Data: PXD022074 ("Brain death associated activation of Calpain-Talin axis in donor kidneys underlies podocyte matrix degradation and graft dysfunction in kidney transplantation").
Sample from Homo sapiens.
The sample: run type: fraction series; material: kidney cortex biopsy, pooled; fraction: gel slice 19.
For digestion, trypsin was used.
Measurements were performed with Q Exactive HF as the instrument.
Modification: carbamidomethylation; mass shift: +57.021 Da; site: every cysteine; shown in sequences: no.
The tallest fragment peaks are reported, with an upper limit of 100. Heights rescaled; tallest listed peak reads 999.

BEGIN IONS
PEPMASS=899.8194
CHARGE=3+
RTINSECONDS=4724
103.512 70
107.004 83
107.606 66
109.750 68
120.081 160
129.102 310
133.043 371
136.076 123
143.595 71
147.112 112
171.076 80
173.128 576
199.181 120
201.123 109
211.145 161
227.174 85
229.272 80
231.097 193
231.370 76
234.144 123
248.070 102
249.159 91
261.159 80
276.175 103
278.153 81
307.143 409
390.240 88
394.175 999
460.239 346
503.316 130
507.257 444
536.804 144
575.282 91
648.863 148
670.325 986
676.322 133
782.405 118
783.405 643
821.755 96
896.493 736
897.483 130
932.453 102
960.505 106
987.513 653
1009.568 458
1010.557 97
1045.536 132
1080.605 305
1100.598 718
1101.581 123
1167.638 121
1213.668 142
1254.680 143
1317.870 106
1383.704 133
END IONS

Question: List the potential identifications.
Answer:
1. LPTLKDGDFILTESSAILIYLSCK (firm, 99%)

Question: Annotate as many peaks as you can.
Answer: [(120.081, "imm(F)"), (129.102, "y1-H2O"), (133.043, "imm(C(cam))"), (136.076, "imm(Y)"), (147.112, "y1"), (173.128, "int. LS-CO"), (199.181, "int. IL-CO"), (201.123, "int. LS"), (211.145, "b2"), (227.174, "int. IL"), (231.097, "int. TE"), (248.070, "int. SC"), (261.159, "int. FI"), (307.143, "y2"), (390.240, "int. LIY"), (394.175, "y3"), (507.257, "y4"), (648.863, "b12-H2O++"), (670.325, "y5"), (783.405, "y6"), (896.493, "y7"), (987.513, "b9"), (1009.568, "y8"), (1080.605, "y9"), (1100.598, "b10"), (1167.638, "y10"), (1213.668, "b11"), (1254.680, "y11"), (1383.704, "y12")]

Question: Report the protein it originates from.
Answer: Glutathione S-transferase theta-2B (GSTT2B, P0CG30), residues 54 to 77 (not unique: other genes encoding it, 1).

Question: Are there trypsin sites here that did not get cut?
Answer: 1, namely after K5.

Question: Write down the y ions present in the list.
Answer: y1, y2, y3, y4, y5, y6, y7, y8, y9, y10, y11 and y12.